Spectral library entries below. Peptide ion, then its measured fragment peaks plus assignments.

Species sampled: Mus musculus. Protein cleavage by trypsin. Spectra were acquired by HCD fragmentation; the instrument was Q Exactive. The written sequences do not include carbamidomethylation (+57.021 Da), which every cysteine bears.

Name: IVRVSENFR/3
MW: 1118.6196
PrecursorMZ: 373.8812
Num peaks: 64
84.05 7 immonium E-H2O
84.08 38
86.10 72 immonium L/I
91.06 4
96.90 4
102.06 4 immonium E
110.07 20
120.08 19 immonium F
129.10 39
130.09 32
136.08 100
147.11 44
156.08 5
159.11 4
175.12 8 y1
181.10 20
185.17 11 a2
207.11 6
228.76 4
235.14 14
239.15 4
246.18 10
287.01 7
296.11 3
298.10 12
301.13 8
311.14 5
322.19 5 y2
324.10 4
347.19 6
347.69 8
357.07 13
372.15 4
393.25 9
418.70 4
419.20 5 y3-NH3
427.20 7
427.71 22
430.19 4
436.23 8 y3
445.73 4 y7-NH3^2
448.20 3
449.20 3
454.24 26 y7^2
461.16 11
465.75 6
491.72 3
494.77 6 y8-H2O^2
495.27 10 y8-NH3^2
503.78 87 y8^2
509.24 21
548.27 3
556.31 9
557.32 10
608.23 5
609.23 5
624.22 4
625.23 4
693.37 10
694.37 14
708.30 4
751.37 5 y6
772.29 4
854.40 7
Assignment confidence: 0.99

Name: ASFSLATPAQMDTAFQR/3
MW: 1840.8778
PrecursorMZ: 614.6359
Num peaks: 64
129.10 42
130.09 25
131.08 10 a2
134.99 65
136.08 55
141.10 30 PA-CO internal
145.10 9 AT-CO internal
147.11 29
148.06 8
159.08 25 b2
159.09 9
166.97 25
169.10 37 PA internal
169.13 8
171.11 16
173.09 16 AT internal
173.13 21 SL-CO internal
175.12 36 y1
185.13 15 LA internal
185.17 10
186.12 17
187.11 49
187.15 16
199.18 9
201.12 26 SL internal
207.11 17 SF-CO internal
211.14 8
213.16 9
215.10 10
229.04 12
235.11 9 SF internal
254.15 9
270.14 9 ATP internal
288.14 17 b3-H2O
297.16 50 PAQ internal
303.18 10 y2
304.13 8
328.02 10
374.21 8
375.17 18 b4-H2O
398.20 16 TPAQ internal
450.25 39 y3
488.25 23 b5-H2O
489.73 10 y8-H2O^2
521.29 48 y4
573.78 18 y10-H2O^2
574.27 18 y10-NH3^2
582.78 63 y10^2
622.33 71 y5
633.30 29 y11^2
660.34 16 b7-H2O
696.40 8
719.34 21 y6-H2O
737.36 99 y6
828.44 9 b9-H2O
850.40 9 y7-H2O
868.40 100 y7
937.51 18
979.44 21 y8-NH3
996.46 43 y8
1014.43 30
1015.41 17
1067.50 26 y9
1164.55 38 y10
Assignment confidence: 0.99

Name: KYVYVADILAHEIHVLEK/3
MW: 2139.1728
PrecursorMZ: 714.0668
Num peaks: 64
147.11 53 y1
175.12 16
183.15 24
187.11 10
199.18 10
201.12 20
235.14 41 YV-CO internal
244.17 20
247.14 35
258.15 42 y2-H2O
263.14 51 YV internal
268.17 23
274.16 21 b2-H2O
275.14 26 b2-NH3
276.16 43 y2
292.17 31 b2
348.12 16
373.22 24 b3-H2O
389.24 56 y3
391.23 41 b3
426.20 20 YVY internal
488.25 12
488.31 21 y4
502.78 53 y8^2
538.30 26 y9^2
554.30 16 b4
625.37 41 y5
651.31 23
651.39 20 y11^2
651.88 20
652.31 27
681.36 23
701.87 15 b12^2
708.39 48 precursor-NH3^3
738.45 35 y6
744.41 51 y13^2
793.95 46 y14^2
812.94 23
826.94 23 b14^2
827.45 34
839.43 59 b7
841.48 29
845.47 27
852.45 26
867.49 46 y7
875.48 100 y15^2
909.49 15
925.02 94 y16^2
930.48 10
933.02 21 b16^2
933.50 19
952.52 36 b8
953.50 31
962.54 18
998.04 15 y17-NH3^2
1004.55 70 y8
1006.55 87 y17^2
1075.59 66 y9
1095.55 17
1099.59 21
1136.63 21 b10
1188.68 43 y10
1416.79 10 y12
1487.84 28 y13
Assignment confidence: 0.99

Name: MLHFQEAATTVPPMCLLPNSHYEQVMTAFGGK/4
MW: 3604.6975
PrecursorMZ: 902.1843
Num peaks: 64
261.16 2 y3
408.23 7 y4
429.21 2 b7^2
464.72 7 b8^2
479.26 5 y5
502.22 3 PMCL internal
506.24 5 b9-H2O^2
547.76 21
556.76 11 b10-H2O^2
574.28 3
580.31 5 y6
583.30 3
599.27 5 PPMCL internal
606.30 3 b11-H2O^2
615.30 2 b11^2
655.81 2
657.32 5 b5
684.34 3 y12^2
701.39 5
711.35 7 y7
712.35 15 b13^2
720.33 3
720.83 5
761.03 3
784.36 3
784.86 5 y14^2
786.36 8 b6
793.05 100 y21^3
810.42 3 y8
833.39 8 y15^2
833.89 14 y15^2 M+1
857.40 14 b7
887.43 2
889.93 2 y16^2
893.46 2
899.42 3
928.44 19 b8
938.48 6 y9
940.93 2
949.95 2
1010.49 2 b18-H2O^2
1011.48 8 b9-H2O
1026.48 2 y18^2
1027.48 3
1029.49 5 b9
1045.03 2
1067.52 7 y10
1069.50 2
1086.51 2
1094.51 18
1112.52 21 b10-H2O
1130.52 6 b10
1131.54 5 y20-H2O^2
1140.55 10 y20^2
1147.54 5
1175.11 5
1180.57 5 y21-NH3^2
1186.58 3
1189.07 78 y21^2
1211.59 23 b11-H2O
1229.60 10 b11
1231.58 3
1238.59 5 y22^2
1665.79 14 y15
Assignment confidence: 0.99

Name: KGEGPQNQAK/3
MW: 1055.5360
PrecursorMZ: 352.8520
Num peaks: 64
84.05 87 immonium E-H2O
84.08 100 immonium K-NH3
85.01 6
86.10 14
87.06 11 immonium N
101.07 33 immonium Q
110.07 6
114.06 5
115.09 6
128.98 5
129.07 9
129.10 53 y1-H2O
130.09 19 y1-NH3
141.10 9
146.03 35
147.11 32 y1
155.08 8
174.00 11
175.12 11
178.00 7
186.12 6 b2
189.09 15
196.15 21
197.13 39
200.11 6
200.14 9 y2-H2O
201.12 6 y2-NH3
212.12 5
214.16 10
217.08 11
218.15 23 y2
225.12 6
226.08 11
232.12 8
243.11 22
243.15 6
243.64 8
253.13 9
269.16 9
280.11 8
309.16 8
314.15 9 NQA internal
315.17 11 b3
327.17 6
328.20 9 y3-H2O
329.18 21 y3-NH3
334.67 12 y6-NH3^2
343.68 74
345.15 8
346.21 5 y3
355.16 8 b4-NH3
372.19 99 b4
376.20 11
399.21 12
443.23 14 y4-NH3
460.25 55 y4
463.23 65
469.24 11 b5
486.27 49
489.34 14
554.26 18
571.28 71 y5-NH3
588.31 9 y5
597.29 6
Assignment confidence: 0.99

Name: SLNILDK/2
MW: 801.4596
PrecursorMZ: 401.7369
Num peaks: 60
56.05 3
60.05 8 a1
68.67 3
68.67 8
70.07 4
72.08 20
74.06 1
84.08 6 immonium K-NH3
86.10 26 immonium L/I
87.06 11 immonium N
88.04 1 immonium D
104.05 5
110.07 2
120.08 10
128.11 2
129.10 8 y1-H2O
130.09 5 y1-NH3
136.08 3
143.12 30
147.11 11 y1
155.12 1
159.09 1
171.11 14
173.13 100 a2
175.12 3
183.11 2 b2-H2O
187.14 6
199.18 1
200.14 10 LN-CO internal
201.12 17 b2
215.14 1
226.12 1
228.13 12 LN internal
235.11 1
242.15 4
244.13 2 y2-H2O
244.17 2
256.17 2
262.14 15 y2
267.12 1
278.15 5
284.65 1
315.17 3 b3
327.24 2
341.22 4
355.23 3
357.21 1 y3-H2O
375.22 15 y3
391.24 2
396.73 3
454.24 1
456.25 1 NILD internal
462.28 2
488.31 4 y4
533.31 3
535.77 2
585.33 2 y5-NH3
588.32 1
602.35 10 y5
632.38 3
Assignment confidence: 0.95